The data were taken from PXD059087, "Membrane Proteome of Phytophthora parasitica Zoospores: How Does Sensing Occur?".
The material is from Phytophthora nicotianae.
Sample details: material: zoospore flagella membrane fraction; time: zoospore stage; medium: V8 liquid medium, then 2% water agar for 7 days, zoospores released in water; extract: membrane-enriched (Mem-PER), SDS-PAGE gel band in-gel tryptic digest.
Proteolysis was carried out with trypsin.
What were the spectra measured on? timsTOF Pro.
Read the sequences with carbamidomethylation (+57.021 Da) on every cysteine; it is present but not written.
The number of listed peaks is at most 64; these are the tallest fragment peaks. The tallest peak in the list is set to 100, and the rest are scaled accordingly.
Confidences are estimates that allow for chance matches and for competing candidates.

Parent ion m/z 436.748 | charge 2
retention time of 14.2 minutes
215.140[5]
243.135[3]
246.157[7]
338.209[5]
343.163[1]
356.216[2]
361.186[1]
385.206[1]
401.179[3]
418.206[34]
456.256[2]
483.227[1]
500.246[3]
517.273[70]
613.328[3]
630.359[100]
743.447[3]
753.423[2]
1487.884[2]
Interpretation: EILVGDAR
Probability: 99%
Calculated monoisotopic mass: 871.4763 Da | Bond coverage: 6 of 7 | Neutral mass: 871.481 Da
Explained peaks: 215.140 (a2), 243.135 (b2), 246.157 (y2), 338.209 (b3-H2O), 343.163 (internal VGDA), 356.216 (b3), 361.186 (y3), 401.179 (y4-NH3), 418.206 (y4), 500.246 (y5-NH3), 517.273 (y5), 613.328 (y6-NH3), 630.359 (y6), 743.447 (y7)